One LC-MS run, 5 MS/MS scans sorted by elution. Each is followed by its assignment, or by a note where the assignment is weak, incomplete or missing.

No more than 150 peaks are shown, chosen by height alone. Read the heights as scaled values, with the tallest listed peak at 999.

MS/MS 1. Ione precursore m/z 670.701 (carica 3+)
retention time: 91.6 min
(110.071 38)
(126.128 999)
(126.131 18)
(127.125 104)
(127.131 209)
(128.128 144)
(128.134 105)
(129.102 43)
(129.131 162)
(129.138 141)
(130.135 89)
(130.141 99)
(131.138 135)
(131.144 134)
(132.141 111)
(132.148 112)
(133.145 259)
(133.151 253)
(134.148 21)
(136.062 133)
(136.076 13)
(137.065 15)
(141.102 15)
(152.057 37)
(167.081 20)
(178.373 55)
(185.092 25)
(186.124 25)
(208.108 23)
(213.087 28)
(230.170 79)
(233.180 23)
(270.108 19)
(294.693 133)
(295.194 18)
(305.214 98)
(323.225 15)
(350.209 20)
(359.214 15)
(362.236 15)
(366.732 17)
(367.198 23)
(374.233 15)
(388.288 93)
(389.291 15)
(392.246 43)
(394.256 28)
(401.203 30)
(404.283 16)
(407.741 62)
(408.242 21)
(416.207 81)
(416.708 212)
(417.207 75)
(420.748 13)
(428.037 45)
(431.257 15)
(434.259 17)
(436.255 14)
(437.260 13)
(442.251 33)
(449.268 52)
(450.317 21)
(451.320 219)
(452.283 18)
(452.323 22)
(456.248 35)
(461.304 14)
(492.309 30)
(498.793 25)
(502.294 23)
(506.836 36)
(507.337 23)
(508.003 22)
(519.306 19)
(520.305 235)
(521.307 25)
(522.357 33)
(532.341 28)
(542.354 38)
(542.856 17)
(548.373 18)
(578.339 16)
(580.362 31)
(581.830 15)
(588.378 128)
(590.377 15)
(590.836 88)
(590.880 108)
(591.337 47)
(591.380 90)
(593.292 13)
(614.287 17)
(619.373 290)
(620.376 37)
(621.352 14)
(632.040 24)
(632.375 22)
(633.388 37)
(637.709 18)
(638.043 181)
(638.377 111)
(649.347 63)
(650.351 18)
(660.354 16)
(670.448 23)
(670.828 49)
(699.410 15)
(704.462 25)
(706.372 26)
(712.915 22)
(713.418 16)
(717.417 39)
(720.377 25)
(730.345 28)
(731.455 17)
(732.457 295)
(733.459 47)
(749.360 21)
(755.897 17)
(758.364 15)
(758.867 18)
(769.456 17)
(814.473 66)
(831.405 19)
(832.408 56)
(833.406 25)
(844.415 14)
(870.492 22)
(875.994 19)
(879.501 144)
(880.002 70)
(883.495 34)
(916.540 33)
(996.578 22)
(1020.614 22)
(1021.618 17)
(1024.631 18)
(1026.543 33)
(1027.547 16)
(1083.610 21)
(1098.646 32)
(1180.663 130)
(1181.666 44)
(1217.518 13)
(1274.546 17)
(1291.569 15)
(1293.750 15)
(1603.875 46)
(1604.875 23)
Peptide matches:
#1 [TMTpro]-SQVLPSLS[Phospho]PEHK[TMTpro] (confidence 99%)
Bond coverage: 9 of 11; Order taken from the database: P5-S6, L7-S8
Annotated peaks: y1 = 451.320 | y2 = 588.378 | y2++ = 294.693 | y3 = 717.417 | y3++ = 359.214 | y4 = 814.473 | y4++ = 407.741 | b1 = 392.246 | b2 = 520.305 | b3 = 619.373 | b4 = 732.457 | b6 = 916.540 | y3-H2O = 699.410 | y3-H2O++ = 350.209 | y5-H3PO4 = 883.495 | y5-H3PO4++ = 442.251 | y6-H3PO4 = 996.578 | y6-H3PO4++ = 498.793 | y7-H3PO4 = 1083.610 | y8-H3PO4 = 1180.663 | y8-H3PO4++ = 590.836 | y9-H3PO4 = 1293.750 | b2-H2O = 502.294 | b8-H3PO4 = 1098.646 | a2 = 492.309 | a4 = 704.462 | p-H3PO4+++ = 638.043 | int. PS-H2O = 167.081 | int. PS = 185.092 | Imm-H = 110.071 | intact tag = 305.214 | reporter = 126.128 | reporter = 126.131 | reporter = 127.125 | reporter = 127.131 | reporter = 128.128 | reporter = 128.134 | reporter = 129.131 | reporter = 129.138 | reporter = 130.135 | reporter = 130.141 | reporter = 131.138 | reporter = 131.144 | reporter = 132.141 | reporter = 132.148 | reporter = 133.145 | reporter = 133.151 | reporter = 134.148 | y2++ isotope = 295.194 | y4++ isotope = 408.242 | y1 isotope = 452.323 | b2 isotope = 521.307 | y8-H3PO4++ isotope = 591.337 | b3 isotope = 620.376 | p-H3PO4+++ isotope = 638.377 | b4 isotope = 733.459 | y8-H3PO4 isotope = 1181.666

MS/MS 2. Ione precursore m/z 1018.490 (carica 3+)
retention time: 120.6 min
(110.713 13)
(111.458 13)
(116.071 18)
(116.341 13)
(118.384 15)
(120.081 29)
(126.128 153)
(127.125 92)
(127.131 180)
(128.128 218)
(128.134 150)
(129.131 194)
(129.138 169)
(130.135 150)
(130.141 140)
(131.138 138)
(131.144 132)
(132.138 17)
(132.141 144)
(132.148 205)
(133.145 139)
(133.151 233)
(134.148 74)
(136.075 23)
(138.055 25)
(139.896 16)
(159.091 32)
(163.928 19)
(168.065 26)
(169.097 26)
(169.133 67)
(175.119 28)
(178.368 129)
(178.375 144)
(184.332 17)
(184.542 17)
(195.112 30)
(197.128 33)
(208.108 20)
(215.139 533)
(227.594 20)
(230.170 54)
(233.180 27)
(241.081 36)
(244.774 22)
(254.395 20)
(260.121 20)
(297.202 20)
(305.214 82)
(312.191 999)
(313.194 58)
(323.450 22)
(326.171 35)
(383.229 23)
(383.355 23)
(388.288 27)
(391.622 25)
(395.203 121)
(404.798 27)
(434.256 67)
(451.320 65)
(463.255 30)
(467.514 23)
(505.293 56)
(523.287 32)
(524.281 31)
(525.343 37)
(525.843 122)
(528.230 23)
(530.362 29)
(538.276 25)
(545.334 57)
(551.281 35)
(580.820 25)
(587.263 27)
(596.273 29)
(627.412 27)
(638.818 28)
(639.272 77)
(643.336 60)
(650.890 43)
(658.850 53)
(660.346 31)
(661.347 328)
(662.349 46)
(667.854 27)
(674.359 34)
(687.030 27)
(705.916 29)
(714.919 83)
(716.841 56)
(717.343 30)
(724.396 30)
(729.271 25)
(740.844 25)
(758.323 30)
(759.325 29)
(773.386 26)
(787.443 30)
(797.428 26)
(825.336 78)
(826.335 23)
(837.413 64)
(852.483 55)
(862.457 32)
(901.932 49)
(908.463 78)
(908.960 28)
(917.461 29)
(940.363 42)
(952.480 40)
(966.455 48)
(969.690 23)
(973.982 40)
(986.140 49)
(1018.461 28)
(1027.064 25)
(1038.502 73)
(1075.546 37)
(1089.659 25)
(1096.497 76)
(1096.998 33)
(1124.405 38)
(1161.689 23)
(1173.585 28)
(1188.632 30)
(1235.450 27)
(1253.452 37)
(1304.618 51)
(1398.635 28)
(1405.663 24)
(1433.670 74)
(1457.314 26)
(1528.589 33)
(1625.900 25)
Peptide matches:
#1 [TMTpro]-EASS[Phospho]PPTHIQLQEEMEPVEGPAPPV (confidence 75%)
#2 [TMTpro]-EAS[Phospho]SPPTHIQLQEEMEPVEGPAPPV (confidence 15%)
#3 [TMTpro]-EASSPPT[Phospho]HIQLQEEMEPVEGPAPPV (confidence 5%)
Annotated peaks (top candidate): y2 = 215.139 | y3 = 312.191 | y4 = 383.229 | b1 = 434.256 | b2 = 505.293 | b8++ = 596.273 | b9 = 1304.618 | b10++ = 716.841 | b11++ = 773.386 | b12++ = 837.413 | b13++ = 901.932 | b14++ = 966.455 | b16++ = 1096.497 | y2-H2O = 197.128 | b4-H3PO4 = 661.347 | b8-H2O++ = 587.263 | b10-H3PO4++ = 667.854 | b11-H3PO4++ = 724.396 | b14-H3PO4++ = 917.461 | int. PA = 169.097 | int. PP = 195.112 | int. EPV = 326.171 | int. PVEGPA = 551.281 | int. PPTHIQ = 674.359 | intact tag = 305.214 | reporter = 126.128 | reporter = 127.125 | reporter = 127.131 | reporter = 128.128 | reporter = 128.134 | reporter = 129.131 | reporter = 129.138 | reporter = 130.135 | reporter = 130.141 | reporter = 131.138 | reporter = 131.144 | reporter = 132.138 | reporter = 132.141 | reporter = 132.148 | reporter = 133.145 | reporter = 133.151 | reporter = 134.148 | y3 isotope = 313.194 | b4-H3PO4 isotope = 662.349 | b10++ isotope = 717.343 | b16++ isotope = 1096.998

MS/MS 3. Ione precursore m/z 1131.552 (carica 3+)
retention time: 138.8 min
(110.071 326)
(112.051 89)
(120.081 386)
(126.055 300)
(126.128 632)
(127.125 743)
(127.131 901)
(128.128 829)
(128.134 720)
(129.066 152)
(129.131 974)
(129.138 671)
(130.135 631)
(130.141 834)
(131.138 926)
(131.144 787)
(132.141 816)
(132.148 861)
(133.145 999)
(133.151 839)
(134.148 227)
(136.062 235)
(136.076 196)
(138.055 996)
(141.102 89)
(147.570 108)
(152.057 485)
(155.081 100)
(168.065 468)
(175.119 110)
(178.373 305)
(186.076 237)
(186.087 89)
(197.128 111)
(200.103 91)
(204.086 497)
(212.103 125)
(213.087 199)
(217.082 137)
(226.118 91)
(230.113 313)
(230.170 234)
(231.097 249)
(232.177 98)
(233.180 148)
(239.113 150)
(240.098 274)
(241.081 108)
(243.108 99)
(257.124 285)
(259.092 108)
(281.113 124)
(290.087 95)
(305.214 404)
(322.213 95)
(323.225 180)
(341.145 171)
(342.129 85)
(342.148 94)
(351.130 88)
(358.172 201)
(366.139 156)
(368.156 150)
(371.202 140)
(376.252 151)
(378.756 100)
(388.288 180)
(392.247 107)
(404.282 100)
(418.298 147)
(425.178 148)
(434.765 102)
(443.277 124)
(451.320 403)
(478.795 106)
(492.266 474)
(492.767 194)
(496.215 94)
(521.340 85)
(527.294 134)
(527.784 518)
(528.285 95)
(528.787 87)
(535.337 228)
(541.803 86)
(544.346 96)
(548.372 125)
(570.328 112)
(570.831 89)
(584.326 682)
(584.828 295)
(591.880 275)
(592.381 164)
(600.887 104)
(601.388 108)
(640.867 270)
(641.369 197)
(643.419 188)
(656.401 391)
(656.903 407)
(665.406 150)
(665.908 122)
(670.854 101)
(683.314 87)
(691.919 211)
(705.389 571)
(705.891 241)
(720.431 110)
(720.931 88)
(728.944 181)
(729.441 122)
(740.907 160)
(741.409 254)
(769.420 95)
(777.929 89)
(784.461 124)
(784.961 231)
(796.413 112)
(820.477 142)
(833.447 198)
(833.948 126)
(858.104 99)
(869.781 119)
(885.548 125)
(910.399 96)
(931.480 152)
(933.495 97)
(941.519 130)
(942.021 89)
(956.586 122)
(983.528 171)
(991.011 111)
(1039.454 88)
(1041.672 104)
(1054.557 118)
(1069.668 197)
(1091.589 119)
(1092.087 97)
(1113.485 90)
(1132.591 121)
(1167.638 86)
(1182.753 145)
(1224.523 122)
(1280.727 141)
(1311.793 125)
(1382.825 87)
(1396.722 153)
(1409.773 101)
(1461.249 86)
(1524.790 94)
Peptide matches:
#1 [TMTpro]-IRS[Phospho]IEALLEAGQAQDTQASHAEANQQQT (confidence 90%)
Bond coverage: 11 of 27; Order taken from the database: R2-S3, I4-E5, A13-A18, S19-T28
Annotated peaks: y10 = 1113.485 | b1 = 418.298 | b3++ = 371.202 | b5 = 983.528 | b5++ = 492.266 | b6 = 1054.557 | b6++ = 527.784 | b7 = 1167.638 | b7++ = 584.326 | b8 = 1280.727 | b8++ = 640.867 | b9 = 1409.773 | b9++ = 705.389 | b10++ = 740.907 | b11++ = 769.420 | b12++ = 833.447 | y2-H2O = 230.113 | y2-NH3 = 231.097 | y3-H2O = 358.172 | b3-H3PO4 = 643.419 | b3-H3PO4++ = 322.213 | b4-H3PO4++ = 378.756 | b5-H3PO4 = 885.548 | b5-H3PO4++ = 443.277 | b6-H3PO4 = 956.586 | b6-H3PO4++ = 478.795 | b7-H3PO4 = 1069.668 | b7-H3PO4++ = 535.337 | b8-H3PO4 = 1182.753 | b8-H3PO4++ = 591.880 | b9-H3PO4 = 1311.793 | b9-H3PO4++ = 656.401 | b10-H3PO4 = 1382.825 | b10-H3PO4++ = 691.919 | b11-H3PO4++ = 720.431 | b12-H3PO4++ = 784.461 | b15-H3PO4++ = 941.519 | b18-H3PO4++ = 1091.589 | int. AG = 129.066 | int. GQ = 186.087 | int. QA = 200.103 | int. DT = 217.082 | int. NQ = 243.108 | int. QQ = 257.124 | int. SHAE = 425.178 | Imm-H = 110.071 | intact tag = 305.214 | reporter = 126.128 | reporter = 127.125 | reporter = 127.131 | reporter = 128.128 | reporter = 128.134 | reporter = 129.131 | reporter = 129.138 | reporter = 130.135 | reporter = 130.141 | reporter = 131.138 | reporter = 131.144 | reporter = 132.141 | reporter = 132.148 | reporter = 133.145 | reporter = 133.151 | reporter = 134.148 | b5++ isotope = 492.767 | b6++ isotope = 528.285 | b6++ 2nd isotope = 528.787 | b7++ isotope = 584.828 | b8-H3PO4++ isotope = 592.381 | b8++ isotope = 641.369 | b9-H3PO4++ isotope = 656.903 | b9++ isotope = 705.891 | b11-H3PO4++ isotope = 720.931 | b10++ isotope = 741.409 | b12-H3PO4++ isotope = 784.961 | b12++ isotope = 833.948 | b15-H3PO4++ isotope = 942.021 | b18-H3PO4++ isotope = 1092.087

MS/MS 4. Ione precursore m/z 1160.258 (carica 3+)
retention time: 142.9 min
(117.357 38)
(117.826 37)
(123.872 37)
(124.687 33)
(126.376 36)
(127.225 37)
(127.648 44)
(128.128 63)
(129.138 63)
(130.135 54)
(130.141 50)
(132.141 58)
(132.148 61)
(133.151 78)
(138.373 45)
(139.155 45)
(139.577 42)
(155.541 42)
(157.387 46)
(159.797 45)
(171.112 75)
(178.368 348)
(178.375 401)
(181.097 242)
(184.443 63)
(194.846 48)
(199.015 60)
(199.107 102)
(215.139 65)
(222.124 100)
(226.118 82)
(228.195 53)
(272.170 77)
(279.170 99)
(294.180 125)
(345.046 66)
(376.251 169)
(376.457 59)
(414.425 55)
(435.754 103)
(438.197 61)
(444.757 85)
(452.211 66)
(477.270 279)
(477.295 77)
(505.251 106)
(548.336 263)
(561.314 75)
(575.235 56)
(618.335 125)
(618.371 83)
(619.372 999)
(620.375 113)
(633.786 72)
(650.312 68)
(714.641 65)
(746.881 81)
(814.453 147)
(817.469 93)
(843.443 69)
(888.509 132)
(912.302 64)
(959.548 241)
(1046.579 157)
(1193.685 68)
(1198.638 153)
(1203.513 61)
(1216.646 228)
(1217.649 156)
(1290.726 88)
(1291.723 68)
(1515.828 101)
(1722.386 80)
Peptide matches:
#1 [TMTpro]-ATAAPTAASST[Phospho]PPPEGATPQPGVHNLPVPTLF (confidence 50%)
#2 [TMTpro]-ATAAPTAASS[Phospho]TPPPEGATPQPGVHNLPVPTLF (confidence 25%)
#3 [TMTpro]-ATAAPTAASSTPPPEGAT[Phospho]PQPGVHNLPVPTLF (confidence 15%)
Annotated peaks (top candidate): y2 = 279.170 | y4 = 477.270 | y12 = 1290.726 | y14 = 1515.828 | b1 = 376.251 | b2 = 477.295 | b3 = 548.336 | b4 = 619.372 | b6 = 817.469 | b7 = 888.509 | b8 = 959.548 | b9 = 1046.579 | b11-H3PO4 = 1216.646 | int. PT-CO = 171.112 | int. PT-H2O = 181.097 | int. PT = 199.107 | int. TL = 215.139 | int. PQ = 226.118 | int. PVP = 294.180 | int. PPEGA = 452.211 | int. PGVHN = 505.251 | int. PGVHNL = 618.335 | reporter = 128.128 | reporter = 129.138 | reporter = 130.135 | reporter = 130.141 | reporter = 132.141 | reporter = 132.148 | reporter = 133.151 | b4 isotope = 620.375 | b11-H3PO4 isotope = 1217.649 | y12 isotope = 1291.723

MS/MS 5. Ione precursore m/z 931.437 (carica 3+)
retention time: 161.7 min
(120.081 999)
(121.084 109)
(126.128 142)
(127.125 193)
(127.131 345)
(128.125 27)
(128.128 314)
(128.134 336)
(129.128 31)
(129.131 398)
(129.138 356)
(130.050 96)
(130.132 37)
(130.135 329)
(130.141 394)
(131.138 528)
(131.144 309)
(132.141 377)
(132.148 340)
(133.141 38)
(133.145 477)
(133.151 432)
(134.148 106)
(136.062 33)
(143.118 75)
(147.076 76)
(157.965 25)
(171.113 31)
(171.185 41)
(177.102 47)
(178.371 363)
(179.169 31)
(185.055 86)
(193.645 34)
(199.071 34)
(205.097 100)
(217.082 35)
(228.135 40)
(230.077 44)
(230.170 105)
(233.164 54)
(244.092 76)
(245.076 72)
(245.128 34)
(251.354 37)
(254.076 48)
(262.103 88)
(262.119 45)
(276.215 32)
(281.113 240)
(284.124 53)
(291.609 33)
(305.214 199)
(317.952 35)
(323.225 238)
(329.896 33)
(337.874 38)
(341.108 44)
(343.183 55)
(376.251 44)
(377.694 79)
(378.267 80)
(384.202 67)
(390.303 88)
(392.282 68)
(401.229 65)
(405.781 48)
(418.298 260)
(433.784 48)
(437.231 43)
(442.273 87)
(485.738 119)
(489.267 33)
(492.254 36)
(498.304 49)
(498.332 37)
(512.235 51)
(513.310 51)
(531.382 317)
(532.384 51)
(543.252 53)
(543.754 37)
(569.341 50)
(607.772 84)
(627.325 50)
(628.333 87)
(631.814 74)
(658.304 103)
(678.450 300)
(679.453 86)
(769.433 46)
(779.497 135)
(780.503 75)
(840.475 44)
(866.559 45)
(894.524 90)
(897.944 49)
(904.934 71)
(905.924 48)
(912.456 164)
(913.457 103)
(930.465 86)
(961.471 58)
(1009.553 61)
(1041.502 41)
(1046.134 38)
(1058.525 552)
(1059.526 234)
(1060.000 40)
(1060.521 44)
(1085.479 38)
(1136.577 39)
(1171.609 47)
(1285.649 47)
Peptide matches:
#1 [TMTpro]-LLFTDDS[Phospho]DSENLPFRPEGLDQ (confidence 55%)
#2 [TMTpro]-LLFTDDSDS[Phospho]ENLPFRPEGLDQ (confidence 45%)
Annotated peaks (top candidate): y1 = 147.076 | y2 = 262.103 | y6 = 658.304 | y8 = 961.471 | y9 = 1058.525 | y10 = 1171.609 | y11 = 1285.649 | b1 = 418.298 | b2 = 531.382 | b3 = 678.450 | b4 = 779.497 | b5 = 894.524 | b6 = 1009.553 | y2-H2O = 244.092 | y2-NH3 = 245.076 | y9-NH3 = 1041.502 | a1 = 390.303 | int. GL-CO = 143.118 | int. GL = 171.113 | int. TD-H2O = 199.071 | int. TD = 217.082 | int. NL = 228.135 | int. PF = 245.128 | int. PEG = 284.124 | int. PFR = 401.229 | int. PEGLD = 512.235 | int. PFRPE = 627.325 | Imm-F = 120.081 | intact tag = 305.214 | reporter = 126.128 | reporter = 127.125 | reporter = 127.131 | reporter = 128.125 | reporter = 128.128 | reporter = 128.134 | reporter = 129.128 | reporter = 129.131 | reporter = 129.138 | reporter = 130.132 | reporter = 130.135 | reporter = 130.141 | reporter = 131.138 | reporter = 131.144 | reporter = 132.141 | reporter = 132.148 | reporter = 133.141 | reporter = 133.145 | reporter = 133.151 | reporter = 134.148 | Imm-F isotope = 121.084 | b2 isotope = 532.384 | b3 isotope = 679.453 | b4 isotope = 780.503 | y9 isotope = 1059.526 | y9 2nd isotope = 1060.521

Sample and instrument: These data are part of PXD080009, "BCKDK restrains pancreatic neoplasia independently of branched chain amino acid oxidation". Taxonomy: Mus musculus. The sample: material: pancreas tissue; extract: phosphopeptide enrichment (Fe-NTA). Proteins were digested with trypsin. Fragmentation: HCD; instrument: Orbitrap Fusion Lumos.